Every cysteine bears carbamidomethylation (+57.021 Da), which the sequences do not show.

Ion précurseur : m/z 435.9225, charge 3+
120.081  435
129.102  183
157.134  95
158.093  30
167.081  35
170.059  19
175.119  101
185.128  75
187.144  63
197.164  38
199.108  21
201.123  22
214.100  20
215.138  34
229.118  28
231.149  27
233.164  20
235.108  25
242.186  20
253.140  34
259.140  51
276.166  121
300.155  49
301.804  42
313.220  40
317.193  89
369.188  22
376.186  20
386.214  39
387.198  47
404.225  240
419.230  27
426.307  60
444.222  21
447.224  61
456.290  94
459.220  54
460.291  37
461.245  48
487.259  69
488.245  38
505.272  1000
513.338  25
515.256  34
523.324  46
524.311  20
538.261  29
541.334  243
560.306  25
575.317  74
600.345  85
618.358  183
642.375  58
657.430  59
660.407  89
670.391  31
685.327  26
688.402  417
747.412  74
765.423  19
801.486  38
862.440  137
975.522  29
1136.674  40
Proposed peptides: {"KLAIDFLTQTR": "secure, 99%"}
Modifications: none
Chemical formula: C59H100N16O17
Theoretical neutral mass: 1304.7452 Da
Intensity explained: 78%
Precursor neutral mass: 1304.746 Da
Stretches of unproven order: K1-L2
Identified fragments:
- 505.272: y4
- 120.081: Imm-F
- 688.402: b6
- 541.334: b5
- 404.225: y3
- 618.358: y5
- 862.440: y7-H2O
- 276.166: y2
- 175.119: y1
- 157.134: LA-CO internal
- 660.407: a6
- 600.345: y5-H2O
- 185.128: LA internal
- 747.412: y6-H2O
- 487.259: y4-H2O
- 187.144: LT-CO internal
- 447.224: AIDF internal
- 426.307: b4
- 259.140: y2-NH3
- 300.155: AID internal
- 387.198: y3-NH3
- 523.324: b5-H2O
- 313.220: b3
- 386.214: y3-H2O
- 801.486: b7
- 488.245: y4-NH3
- 215.138: LT internal
- 253.140: y4²⁺
- 670.391: b6-H2O
- 158.093: y1-NH3
- 975.522: y8-H2O
- 229.118: ID internal
- 513.338: a5
- 201.123: ID-CO internal
- 242.186: b2
- 376.186: IDF internal
- 524.311: b5-NH3
- 765.423: y6

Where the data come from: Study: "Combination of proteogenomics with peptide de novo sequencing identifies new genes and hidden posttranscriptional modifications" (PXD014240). This sample is of Sordaria macrospora origin. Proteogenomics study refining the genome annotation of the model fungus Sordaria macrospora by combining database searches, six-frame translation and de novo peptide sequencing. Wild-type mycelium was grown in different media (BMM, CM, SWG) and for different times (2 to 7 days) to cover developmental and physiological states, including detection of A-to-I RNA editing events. The sample: strain: R19027 (wild type); genotype: wild type; genome: PRJNA391581; material: mycelium; time: 7 days; medium: BMM liquid medium; method: trypsin digestion, pH 8. Protease: trypsin.